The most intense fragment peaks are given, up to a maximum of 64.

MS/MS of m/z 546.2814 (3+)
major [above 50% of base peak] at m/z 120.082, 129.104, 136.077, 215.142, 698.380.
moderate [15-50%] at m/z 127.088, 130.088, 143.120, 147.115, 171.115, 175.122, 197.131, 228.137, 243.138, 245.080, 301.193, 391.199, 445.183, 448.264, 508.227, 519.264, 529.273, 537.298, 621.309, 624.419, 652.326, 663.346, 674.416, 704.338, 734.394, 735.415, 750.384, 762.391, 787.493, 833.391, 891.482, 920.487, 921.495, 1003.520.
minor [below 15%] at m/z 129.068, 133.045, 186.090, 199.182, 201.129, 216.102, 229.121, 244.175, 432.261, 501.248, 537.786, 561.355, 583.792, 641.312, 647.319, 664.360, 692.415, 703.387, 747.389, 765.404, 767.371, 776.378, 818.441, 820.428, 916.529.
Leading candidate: LEIDYGQDEEAVKK (95%)
Elemental formula: C71H113N17O27 | Share of listed intensity explained: 27% | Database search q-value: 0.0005
Peaks accounted for:
y1-H2O	129.104
y1-NH3	130.088
imm(Y)	136.077
y1	147.115
a2	215.142
b2	243.138
y10²⁺	583.792
y11²⁺	641.312
y7	818.441
y9	1003.520

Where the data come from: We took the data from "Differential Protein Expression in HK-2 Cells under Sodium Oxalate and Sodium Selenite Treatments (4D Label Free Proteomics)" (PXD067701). The sample material stems from Homo sapiens. Experimental condition: strain: HK-2; material: cells. The digestion used trypsin. Spectra were acquired by HCD fragmentation; the instrument was Q Exactive.